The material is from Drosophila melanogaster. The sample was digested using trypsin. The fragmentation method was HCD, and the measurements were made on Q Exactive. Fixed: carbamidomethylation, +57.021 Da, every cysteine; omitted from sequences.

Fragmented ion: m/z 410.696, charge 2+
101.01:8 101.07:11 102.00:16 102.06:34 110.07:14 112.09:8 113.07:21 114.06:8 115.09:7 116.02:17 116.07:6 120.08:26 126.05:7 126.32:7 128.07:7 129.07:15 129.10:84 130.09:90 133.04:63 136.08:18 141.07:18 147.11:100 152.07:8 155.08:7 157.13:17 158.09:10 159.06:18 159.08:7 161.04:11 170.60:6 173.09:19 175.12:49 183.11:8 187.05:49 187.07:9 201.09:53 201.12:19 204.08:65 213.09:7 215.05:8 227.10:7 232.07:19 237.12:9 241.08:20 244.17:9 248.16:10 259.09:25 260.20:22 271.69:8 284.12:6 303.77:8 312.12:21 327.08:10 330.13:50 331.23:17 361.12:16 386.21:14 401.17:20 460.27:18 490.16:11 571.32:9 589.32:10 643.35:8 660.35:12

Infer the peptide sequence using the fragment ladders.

The precursor at m/z 410.696, charge 2+, has a neutral mass of 819.377 Da.

Starting from water plus a proton (19.018), the y series reads from the C-terminus:
y1 147.11: +128.09 = K
y2 260.20: +113.09 = L/I
y3 331.23: +71.03 = A
y4 460.27: +129.04 = E
y5 589.32: +129.05 = E
y6 660.35: +71.03 = A
From: last y ion; to: whole peptide (MH+); difference: 160.03 = C(+57.02)

b fragments, read from the N-terminus, starting with one proton (1.007):
b2 232.07: +231.06 = a gap that fits A + C(+57.02) (order open)
b3 361.12: +129.05 = E
b4 490.16: +129.04 = E
Step from the last b ion to MH+ less water: 312.21 = a gap consistent with R + R

It matches CAEEAIK, which is 819.380 Da by calculation. The steps do not tell L from I, so the letters chosen there are not shown by the ladders.

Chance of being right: 0.99
What each peak is: 147.11 [y1]; 260.20 [y2]; 331.23 [y3]; 460.27 [y4]; 589.32 [y5]; 660.35 [y6]; 232.07 [b2]; 361.12 [b3]; 490.16 [b4]; 129.10 [y1-H2O]; 130.09 [y1-NH3]; 133.04 [a1]; 204.08 [a2]; 312.12 [internal AEE-H2O]; 330.13 [internal AEE]; 401.17 [internal AEEA]; 102.06 [imm E]